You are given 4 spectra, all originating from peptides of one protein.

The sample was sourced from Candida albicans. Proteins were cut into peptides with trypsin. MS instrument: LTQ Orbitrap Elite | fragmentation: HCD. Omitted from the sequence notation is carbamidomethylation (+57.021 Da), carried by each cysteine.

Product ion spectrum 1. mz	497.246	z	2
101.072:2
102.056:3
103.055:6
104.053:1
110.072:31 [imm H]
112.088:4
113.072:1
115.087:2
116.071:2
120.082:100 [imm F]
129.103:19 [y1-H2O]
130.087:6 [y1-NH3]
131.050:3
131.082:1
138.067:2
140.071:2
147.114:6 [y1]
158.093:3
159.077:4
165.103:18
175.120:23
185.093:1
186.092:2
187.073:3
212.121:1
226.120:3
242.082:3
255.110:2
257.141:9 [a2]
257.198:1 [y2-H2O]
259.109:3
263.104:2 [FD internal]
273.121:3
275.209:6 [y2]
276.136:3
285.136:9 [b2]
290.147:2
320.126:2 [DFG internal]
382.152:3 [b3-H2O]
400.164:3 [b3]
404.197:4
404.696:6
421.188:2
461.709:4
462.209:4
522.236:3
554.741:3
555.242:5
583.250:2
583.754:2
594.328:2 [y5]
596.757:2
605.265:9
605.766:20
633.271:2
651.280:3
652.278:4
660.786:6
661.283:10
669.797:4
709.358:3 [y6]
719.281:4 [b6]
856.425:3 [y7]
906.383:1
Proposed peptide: HFDFGDKK
Match probability: 99%

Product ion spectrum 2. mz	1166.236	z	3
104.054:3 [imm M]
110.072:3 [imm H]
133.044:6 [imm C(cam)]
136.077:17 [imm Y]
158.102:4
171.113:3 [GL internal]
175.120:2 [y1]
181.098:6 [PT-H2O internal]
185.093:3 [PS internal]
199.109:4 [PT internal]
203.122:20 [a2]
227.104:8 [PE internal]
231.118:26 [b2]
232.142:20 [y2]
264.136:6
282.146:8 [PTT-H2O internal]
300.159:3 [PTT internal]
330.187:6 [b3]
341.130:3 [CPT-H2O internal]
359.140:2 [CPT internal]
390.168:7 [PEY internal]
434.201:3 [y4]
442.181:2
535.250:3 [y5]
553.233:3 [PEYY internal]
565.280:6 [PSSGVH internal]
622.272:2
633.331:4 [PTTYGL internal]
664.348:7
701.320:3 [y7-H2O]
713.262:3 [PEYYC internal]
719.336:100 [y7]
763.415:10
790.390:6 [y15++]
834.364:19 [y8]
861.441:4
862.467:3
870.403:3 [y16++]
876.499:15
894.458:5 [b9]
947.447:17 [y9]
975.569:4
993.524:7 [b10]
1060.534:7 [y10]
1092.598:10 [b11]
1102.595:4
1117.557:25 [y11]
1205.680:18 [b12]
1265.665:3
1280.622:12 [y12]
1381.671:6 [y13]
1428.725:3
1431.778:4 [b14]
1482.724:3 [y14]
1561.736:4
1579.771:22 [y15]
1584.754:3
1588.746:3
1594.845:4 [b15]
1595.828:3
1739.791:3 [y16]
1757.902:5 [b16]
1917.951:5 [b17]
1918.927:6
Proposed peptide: MVVPSSGVHVVLPEYYCPTTYGLLDPSTSDGR
Match probability: 99%

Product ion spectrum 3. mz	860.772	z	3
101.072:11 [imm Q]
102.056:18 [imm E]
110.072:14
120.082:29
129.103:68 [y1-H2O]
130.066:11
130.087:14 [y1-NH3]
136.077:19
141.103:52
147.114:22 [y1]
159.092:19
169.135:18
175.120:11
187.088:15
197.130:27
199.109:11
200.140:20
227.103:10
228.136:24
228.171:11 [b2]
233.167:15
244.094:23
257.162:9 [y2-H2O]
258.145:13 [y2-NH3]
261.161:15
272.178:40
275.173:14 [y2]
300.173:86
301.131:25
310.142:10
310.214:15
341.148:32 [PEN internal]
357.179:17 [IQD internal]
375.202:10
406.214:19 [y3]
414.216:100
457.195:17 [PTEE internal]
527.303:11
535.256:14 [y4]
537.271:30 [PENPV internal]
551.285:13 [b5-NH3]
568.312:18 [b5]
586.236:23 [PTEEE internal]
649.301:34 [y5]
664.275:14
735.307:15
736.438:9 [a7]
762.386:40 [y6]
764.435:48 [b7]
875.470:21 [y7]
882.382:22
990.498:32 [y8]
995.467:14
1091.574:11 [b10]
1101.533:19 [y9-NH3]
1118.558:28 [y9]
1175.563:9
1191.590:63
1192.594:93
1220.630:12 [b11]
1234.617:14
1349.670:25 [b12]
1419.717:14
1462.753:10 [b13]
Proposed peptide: KVPENPVPTEEEIQDILNEMQK
Match probability: 99%
Apparently also in the isolation window: LWNLPVIFACENNK (2+, m/z 859.45): 300.173 is b2, 375.202 is y3, 414.216 is b3, 527.303 is b4, 664.275 is y5, 882.382 is y7, 995.467 is y8, 1191.590 is y10

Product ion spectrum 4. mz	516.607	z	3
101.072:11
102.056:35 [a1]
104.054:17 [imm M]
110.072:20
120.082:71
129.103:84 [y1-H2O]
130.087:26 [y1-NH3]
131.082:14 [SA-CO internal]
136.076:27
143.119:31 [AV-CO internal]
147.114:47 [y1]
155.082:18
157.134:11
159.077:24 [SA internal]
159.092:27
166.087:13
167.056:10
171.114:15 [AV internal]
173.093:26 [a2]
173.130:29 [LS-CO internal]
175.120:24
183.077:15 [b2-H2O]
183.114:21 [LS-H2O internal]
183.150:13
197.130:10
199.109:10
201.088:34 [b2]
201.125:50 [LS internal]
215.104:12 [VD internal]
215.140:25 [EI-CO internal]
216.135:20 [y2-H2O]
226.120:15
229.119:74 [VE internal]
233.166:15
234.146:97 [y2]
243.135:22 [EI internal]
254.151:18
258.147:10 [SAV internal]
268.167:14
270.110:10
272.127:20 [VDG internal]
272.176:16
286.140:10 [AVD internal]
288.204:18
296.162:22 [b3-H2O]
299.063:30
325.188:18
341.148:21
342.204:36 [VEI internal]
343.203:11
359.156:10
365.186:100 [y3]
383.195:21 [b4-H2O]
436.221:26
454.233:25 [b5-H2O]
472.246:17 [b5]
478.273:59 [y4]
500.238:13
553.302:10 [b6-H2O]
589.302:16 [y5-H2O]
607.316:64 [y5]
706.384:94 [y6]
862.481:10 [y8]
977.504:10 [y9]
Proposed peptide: EALSAVDGVVEIMSK
Match probability: 99%

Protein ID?
Glycerol-3-phosphate dehydrogenase (GUT2, A0A1D8PMP1).

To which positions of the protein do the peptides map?
MVVPSSGVHVVLPEYYCPTTYGLLDPSTSDGR (310-341), KVPENPVPTEEEIQDILNEMQK (363-384), HFDFGDKK (463-470), EALSAVDGVVEIMSK (598-612).

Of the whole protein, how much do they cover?
That is 77 of 650 residues, so 12%.